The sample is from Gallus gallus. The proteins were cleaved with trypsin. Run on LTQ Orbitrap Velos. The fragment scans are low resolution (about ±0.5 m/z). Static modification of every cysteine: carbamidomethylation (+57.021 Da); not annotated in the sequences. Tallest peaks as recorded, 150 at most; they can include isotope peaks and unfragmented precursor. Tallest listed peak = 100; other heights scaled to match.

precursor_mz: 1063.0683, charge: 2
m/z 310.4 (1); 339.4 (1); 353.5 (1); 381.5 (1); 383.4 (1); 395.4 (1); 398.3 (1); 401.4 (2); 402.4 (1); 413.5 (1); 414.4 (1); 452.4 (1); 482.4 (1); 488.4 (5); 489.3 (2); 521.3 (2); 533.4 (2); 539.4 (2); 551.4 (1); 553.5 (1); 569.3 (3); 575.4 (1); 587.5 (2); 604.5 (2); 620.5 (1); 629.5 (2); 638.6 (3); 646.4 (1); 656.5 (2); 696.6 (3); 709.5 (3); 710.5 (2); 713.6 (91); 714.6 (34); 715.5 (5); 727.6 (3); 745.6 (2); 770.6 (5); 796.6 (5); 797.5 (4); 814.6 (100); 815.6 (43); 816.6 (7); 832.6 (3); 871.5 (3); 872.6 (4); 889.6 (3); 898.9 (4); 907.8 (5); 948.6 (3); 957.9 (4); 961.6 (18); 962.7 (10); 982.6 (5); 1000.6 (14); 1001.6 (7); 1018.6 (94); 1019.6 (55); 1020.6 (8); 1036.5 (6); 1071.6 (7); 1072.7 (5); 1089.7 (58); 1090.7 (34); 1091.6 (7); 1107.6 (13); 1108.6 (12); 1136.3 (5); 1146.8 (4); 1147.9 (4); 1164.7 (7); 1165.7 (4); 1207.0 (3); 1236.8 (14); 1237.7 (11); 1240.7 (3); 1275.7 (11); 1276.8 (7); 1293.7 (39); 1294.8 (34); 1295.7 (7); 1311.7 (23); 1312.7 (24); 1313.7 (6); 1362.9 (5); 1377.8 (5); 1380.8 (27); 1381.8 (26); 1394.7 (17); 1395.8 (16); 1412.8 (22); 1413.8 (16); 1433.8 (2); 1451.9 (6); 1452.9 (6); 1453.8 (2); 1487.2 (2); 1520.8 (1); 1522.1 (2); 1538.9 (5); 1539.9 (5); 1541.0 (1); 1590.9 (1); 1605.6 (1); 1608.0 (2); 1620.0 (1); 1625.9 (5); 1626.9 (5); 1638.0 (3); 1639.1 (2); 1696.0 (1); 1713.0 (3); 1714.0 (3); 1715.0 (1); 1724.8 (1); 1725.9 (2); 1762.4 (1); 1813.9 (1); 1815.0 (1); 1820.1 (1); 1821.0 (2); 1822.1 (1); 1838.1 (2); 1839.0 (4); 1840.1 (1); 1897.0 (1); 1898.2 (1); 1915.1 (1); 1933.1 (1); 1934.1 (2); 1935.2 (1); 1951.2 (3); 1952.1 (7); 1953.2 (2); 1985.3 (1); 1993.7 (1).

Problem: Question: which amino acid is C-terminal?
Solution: Arginine, written R.

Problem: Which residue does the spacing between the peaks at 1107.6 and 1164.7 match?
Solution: Taking the difference yields 57.1, in agreement with glycine (G), residue mass 57.0.

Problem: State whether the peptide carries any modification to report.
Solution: Nope.

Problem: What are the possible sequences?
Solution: VLVTSSSASGFAGFTPQSILR (confidence 99%)

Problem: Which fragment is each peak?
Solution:
- y4, 488.4
- y4 13C, 489.3
- b6-H2O, 569.3
- b7-H2O, 656.5
- y6-NH3, 696.6
- y6, 713.6
- y6 13C, 714.6
- b8-H2O, 727.6
- b8, 745.6
- y7-H2O, 796.6
- y7, 814.6
- y7 13C, 815.6
- b9, 832.6
- b10-H2O, 871.5
- b10, 889.6
- y8, 961.6
- y8 13C, 962.7
- y9-H2O, 1000.6
- y9, 1018.6
- y9 13C, 1019.6
- b11, 1036.5
- y10-H2O, 1071.6
- y10, 1089.7
- y10 13C, 1090.7
- b12, 1107.6
- b13-H2O, 1146.8
- b13, 1164.7
- b13 13C, 1165.7
- y11, 1236.8
- y11 13C, 1237.7
- y12-H2O, 1275.7
- y12, 1293.7
- y12 13C, 1294.8
- b14, 1311.7
- b14 13C, 1312.7
- y13-H2O, 1362.9
- y13, 1380.8
- y13 13C, 1381.8
- b15-H2O, 1394.7
- b15-H2O 13C, 1395.8
- b15, 1412.8
- b15 13C, 1413.8
- y14-H2O, 1433.8
- y14, 1451.9
- y14 13C, 1452.9
- y15, 1538.9
- y15 13C, 1539.9
- y16, 1625.9
- y16 13C, 1626.9
- y17, 1713.0
- y17 13C, 1714.0
- b19-NH3, 1821.0
- b19-NH3 13C, 1822.1
- b19, 1838.1